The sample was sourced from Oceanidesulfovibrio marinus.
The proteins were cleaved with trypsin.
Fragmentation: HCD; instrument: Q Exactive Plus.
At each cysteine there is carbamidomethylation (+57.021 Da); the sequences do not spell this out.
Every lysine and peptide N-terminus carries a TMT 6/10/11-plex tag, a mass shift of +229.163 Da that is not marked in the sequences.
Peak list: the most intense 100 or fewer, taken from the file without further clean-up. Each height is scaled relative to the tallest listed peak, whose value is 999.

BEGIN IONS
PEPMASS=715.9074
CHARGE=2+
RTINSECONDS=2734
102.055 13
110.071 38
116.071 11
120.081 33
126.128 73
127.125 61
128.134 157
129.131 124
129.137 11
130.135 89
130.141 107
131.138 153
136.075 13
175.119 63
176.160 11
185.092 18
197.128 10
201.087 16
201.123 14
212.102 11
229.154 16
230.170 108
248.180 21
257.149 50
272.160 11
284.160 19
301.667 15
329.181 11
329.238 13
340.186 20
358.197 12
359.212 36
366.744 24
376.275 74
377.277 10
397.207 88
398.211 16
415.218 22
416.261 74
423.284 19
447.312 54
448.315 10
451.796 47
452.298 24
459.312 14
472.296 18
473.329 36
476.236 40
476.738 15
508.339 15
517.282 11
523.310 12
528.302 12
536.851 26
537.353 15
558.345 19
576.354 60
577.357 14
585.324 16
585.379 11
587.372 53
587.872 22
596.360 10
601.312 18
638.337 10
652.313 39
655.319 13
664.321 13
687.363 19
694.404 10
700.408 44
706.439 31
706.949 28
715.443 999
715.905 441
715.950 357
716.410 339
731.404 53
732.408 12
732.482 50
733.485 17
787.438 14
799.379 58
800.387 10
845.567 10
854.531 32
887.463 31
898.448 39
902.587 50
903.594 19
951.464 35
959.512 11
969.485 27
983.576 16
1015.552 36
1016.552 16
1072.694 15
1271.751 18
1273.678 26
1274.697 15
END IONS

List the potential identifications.
ELLDSIDQLR (99%)

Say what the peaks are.
imm(E)	102.055
tag reporter	126.128
tag reporter	127.125
tag reporter	128.134
tag reporter	129.131
tag reporter	129.137
tag reporter	130.135
tag reporter	130.141
tag reporter	131.138
y1	175.119
cleaved tag	230.170
b1	359.212
y3	416.261
b2	472.296
b3	585.379
b4	700.408
parent^2+	715.905
parent^2+ isotope	716.410
y6	731.404
y6 isotope	732.408
b5	787.438
y8	959.512
b7	1015.552
b7 isotope	1016.552
Probable co-eluting peptide: YSGDFVAEQTVTTVALPSEDM[+15.9949]K/4 at m/z 716.37, with y1 376.275, y2 523.310, y3 638.337, b4 652.313, b5 799.379, b6 898.448, y6 951.464, b7 969.485